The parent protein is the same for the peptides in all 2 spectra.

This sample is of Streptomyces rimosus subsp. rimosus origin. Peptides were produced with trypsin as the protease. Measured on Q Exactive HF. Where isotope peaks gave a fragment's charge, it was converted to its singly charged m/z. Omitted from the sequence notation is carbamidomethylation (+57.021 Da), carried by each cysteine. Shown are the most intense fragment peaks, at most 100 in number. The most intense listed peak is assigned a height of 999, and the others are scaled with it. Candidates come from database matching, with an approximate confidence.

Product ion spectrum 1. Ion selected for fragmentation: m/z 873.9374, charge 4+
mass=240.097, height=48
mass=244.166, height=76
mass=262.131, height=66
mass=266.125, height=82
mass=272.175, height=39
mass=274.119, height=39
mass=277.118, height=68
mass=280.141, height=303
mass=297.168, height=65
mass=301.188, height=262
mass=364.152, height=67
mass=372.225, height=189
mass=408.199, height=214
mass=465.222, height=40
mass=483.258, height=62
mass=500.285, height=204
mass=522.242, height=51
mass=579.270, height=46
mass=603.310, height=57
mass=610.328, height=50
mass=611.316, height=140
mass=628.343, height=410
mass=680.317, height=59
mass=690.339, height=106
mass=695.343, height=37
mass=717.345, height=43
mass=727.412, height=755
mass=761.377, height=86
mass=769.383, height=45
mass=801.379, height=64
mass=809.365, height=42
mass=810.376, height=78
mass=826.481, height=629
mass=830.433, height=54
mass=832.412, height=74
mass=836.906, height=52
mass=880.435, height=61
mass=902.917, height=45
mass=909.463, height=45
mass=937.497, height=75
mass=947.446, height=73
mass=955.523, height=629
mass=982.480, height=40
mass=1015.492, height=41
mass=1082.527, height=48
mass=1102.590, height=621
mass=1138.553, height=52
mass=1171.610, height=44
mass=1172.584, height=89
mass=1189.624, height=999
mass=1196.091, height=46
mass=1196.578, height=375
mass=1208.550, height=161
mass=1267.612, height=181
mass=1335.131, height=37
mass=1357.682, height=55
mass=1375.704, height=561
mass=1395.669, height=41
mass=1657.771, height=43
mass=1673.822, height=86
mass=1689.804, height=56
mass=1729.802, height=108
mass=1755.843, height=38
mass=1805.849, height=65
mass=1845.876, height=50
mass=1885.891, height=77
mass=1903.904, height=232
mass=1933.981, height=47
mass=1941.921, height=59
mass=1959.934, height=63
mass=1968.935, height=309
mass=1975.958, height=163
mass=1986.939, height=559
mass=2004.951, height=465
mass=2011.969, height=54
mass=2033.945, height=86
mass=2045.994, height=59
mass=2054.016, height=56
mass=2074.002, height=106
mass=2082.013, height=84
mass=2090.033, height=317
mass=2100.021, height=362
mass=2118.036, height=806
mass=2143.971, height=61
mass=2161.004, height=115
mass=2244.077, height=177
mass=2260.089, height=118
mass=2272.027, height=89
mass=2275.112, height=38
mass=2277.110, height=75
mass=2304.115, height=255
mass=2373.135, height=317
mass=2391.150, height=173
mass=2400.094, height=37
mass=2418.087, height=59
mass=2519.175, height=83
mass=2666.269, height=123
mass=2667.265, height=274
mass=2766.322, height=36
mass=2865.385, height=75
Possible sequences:
- AAHQGGGTEGGERPKPAASGSTLWSFEVVQQAGPK (99%)
Peak labels: 244.17 [y2]; 262.13 [b3-H2O]; 266.13 [internal HQ]; 274.12 [internal WS]; 277.12 [internal FE]; 280.14 [b3]; 301.19 [y3]; 364.15 [internal SFE]; 372.23 [y4]; 408.20 [b4]; 465.22 [b5]; 483.26 [y5-NH3]; 500.29 [y5]; 522.24 [b6]; 579.27 [b7]; 611.32 [y6-NH3]; 628.34 [y6]; 680.32 [b8]; 717.35 [b15^2+]; 727.41 [y7]; 826.48 [y8]; 836.91 [b18^2+]; 880.44 [b19^2+]; 955.52 [y9]; 1102.59 [y10]; 1171.61 [y11-H2O]; 1189.62 [y11]; 1208.55 [b13]; 1357.68 [y12-H2O]; 1375.70 [y12]; 1673.82 [b34^2+]; 1885.89 [b21-H2O]; 1903.90 [b21]; 1986.94 [b22-H2O]; 2004.95 [b22]; 2090.03 [a23]; 2100.02 [b23-H2O]; 2118.04 [b23]; 2304.12 [b24]; 2373.14 [b25-H2O]; 2391.15 [b25]; 2667.27 [b27]; 2766.32 [b28]; 2865.39 [b29]

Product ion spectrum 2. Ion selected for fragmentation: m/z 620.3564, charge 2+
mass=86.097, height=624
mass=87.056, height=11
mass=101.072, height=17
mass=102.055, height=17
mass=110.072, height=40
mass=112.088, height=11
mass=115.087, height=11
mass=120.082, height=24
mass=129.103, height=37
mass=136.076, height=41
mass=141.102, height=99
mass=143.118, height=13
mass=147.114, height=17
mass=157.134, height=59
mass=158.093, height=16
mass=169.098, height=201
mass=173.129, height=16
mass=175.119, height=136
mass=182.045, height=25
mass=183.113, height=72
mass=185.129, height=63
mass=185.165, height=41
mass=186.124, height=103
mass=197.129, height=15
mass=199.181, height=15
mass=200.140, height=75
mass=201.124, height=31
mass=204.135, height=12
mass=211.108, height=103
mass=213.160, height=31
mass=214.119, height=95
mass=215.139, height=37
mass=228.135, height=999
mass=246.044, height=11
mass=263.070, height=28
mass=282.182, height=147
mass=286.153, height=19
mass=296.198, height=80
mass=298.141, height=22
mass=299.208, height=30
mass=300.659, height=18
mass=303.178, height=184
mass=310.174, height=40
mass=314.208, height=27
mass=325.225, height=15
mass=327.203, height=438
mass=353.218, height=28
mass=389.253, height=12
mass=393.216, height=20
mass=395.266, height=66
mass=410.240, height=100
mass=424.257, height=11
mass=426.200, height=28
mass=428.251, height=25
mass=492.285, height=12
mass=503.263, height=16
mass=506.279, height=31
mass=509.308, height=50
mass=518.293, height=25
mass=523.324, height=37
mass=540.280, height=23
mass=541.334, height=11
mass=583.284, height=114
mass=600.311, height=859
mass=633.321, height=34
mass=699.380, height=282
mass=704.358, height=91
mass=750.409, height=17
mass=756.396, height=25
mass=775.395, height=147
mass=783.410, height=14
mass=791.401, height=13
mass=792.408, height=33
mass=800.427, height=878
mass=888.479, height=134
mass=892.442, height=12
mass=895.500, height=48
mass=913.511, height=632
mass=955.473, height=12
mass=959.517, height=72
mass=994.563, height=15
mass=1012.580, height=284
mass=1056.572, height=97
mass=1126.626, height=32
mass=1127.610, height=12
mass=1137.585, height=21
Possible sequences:
- INVLTVPAEQR (99%)
Peak labels: 86.10 [immonium L/I]; 87.06 [immonium N]; 101.07 [immonium Q]; 102.06 [immonium E]; 112.09 [immonium R-NH3]; 141.10 [internal PA-CO]; 158.09 [y1-NH3]; 169.10 [internal PA]; 173.13 [internal TV-CO]; 175.12 [y1]; 183.11 [internal TV-H2O]; 185.17 [internal VL-CO]; 186.12 [internal NV-CO]; 197.13 [internal VP]; 200.14 [a2]; 201.12 [internal TV]; 211.11 [b2-NH3]; 213.16 [internal VL]; 214.12 [internal NV]; 215.14 [internal LT]; 228.14 [b2]; 286.15 [y2-NH3]; 296.20 [internal VLT-H2O]; 298.14 [internal PAE]; 299.21 [a3]; 300.66 [y5^2+]; 303.18 [y2]; 310.17 [b3-NH3]; 314.21 [internal VLT]; 327.20 [b3]; 426.20 [internal PAEQ]; 428.25 [internal NVLT]; 503.26 [y4]; 523.32 [b5-H2O]; 541.33 [b5]; 583.28 [y5-NH3]; 600.31 [y5]; 699.38 [y6]; 800.43 [y7]; 895.50 [y8-H2O]; 913.51 [y8]; 994.56 [y9-H2O]; 1012.58 [y9]; 1126.63 [y10]

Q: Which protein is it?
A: Heme-degrading monooxygenase HmoB (mhuD, A0ABY3Z7I6).

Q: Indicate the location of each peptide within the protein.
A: INVLTVPAEQR (23-33), AAHQGGGTEGGERPKPAASGSTLWSFEVVQQAGPK (90-124).

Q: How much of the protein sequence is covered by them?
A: Together they cover 46 out of 127 residues (36%).